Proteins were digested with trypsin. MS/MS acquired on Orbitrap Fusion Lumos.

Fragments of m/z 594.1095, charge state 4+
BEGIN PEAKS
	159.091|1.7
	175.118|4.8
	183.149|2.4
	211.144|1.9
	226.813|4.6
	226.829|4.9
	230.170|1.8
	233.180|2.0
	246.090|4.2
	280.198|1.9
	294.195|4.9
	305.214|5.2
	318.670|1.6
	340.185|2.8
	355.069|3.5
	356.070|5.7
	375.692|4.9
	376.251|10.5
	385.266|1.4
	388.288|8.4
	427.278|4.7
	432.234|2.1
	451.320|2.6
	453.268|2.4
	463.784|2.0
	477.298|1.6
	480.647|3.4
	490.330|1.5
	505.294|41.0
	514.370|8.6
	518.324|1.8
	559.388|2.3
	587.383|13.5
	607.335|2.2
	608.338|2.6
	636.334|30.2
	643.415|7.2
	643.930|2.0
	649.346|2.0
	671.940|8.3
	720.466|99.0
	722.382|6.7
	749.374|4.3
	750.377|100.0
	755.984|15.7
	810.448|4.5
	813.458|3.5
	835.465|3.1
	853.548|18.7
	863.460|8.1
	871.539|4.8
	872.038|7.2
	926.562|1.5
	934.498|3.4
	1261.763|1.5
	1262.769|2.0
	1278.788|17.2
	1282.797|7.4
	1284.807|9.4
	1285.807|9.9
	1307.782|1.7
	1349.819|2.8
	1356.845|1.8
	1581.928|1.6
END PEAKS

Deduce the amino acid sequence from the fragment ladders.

The precursor appears at m/z 594.1095 with charge 4+; its neutral mass is 2372.409 Da.

y series, read from the C-terminus, starting from water plus a proton (19.018):
y1 175.118: +156.100 = R
y? 514.370: +339.252 = residues left unassigned
y? 643.415: +129.045 = E
y? 853.548: +210.133 = a gap that may be L/I + P (this step gives no order)
MH+ - last y ion: 1519.87 = residues left unassigned

Stepping through the b ions from the N-terminus, beginning from a proton (1.007):
b1 376.251: +375.244 = A with the terminal +304.21
b2 505.294: +129.043 = E
b3 636.334: +131.040 = M
b4 750.377: +114.043 = N
b5 863.460: +113.083 = L/I
b6 934.498: +71.038 = A

b 934.498 plus y 853.548 differs from the neutral mass plus two protons by 586.38 = residues left unassigned

The steps fix (tmtpro)-AEMNLA(586.38 Da)(210.133 Da)E(339.252 Da)R, where a mass stands for residues that they leave open. L stands for leucine or isoleucine, which have the same mass.

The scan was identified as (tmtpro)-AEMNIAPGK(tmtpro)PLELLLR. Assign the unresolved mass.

586.38 Da is PGK(tmtpro), whose residues add up to 586.376.
210.133 Da is PL, whose residues add up to 210.137.
339.252 Da is LLL, whose residues add up to 339.252.
The whole peptide comes to 2372.411 Da, against 2372.409 measured.

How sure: 99%
Labelled peaks: y1 (175.12); int(PL-CO) (183.15); int(PL) (211.14); int(MN) (246.09); cleaved tag (305.21); int(PLE) (340.19); b1 (376.25); y7^2 (427.28); int(PLEL) (453.27); a2 (477.30); y10^3 (480.65); int(GK(tmtpro)) (490.33); b2 (505.29); y4 (514.37); int(PGK(tmtpro)) (587.38); a3 (608.34); b3 (636.33); y5 (643.42); y9^2 (671.94); y10^2 (720.47); a4 (722.38); b4 (750.38); y11^2 (755.98); a5 (835.47); y7 (853.55); b5 (863.46); y14-NH3^2 (926.56); b6 (934.50)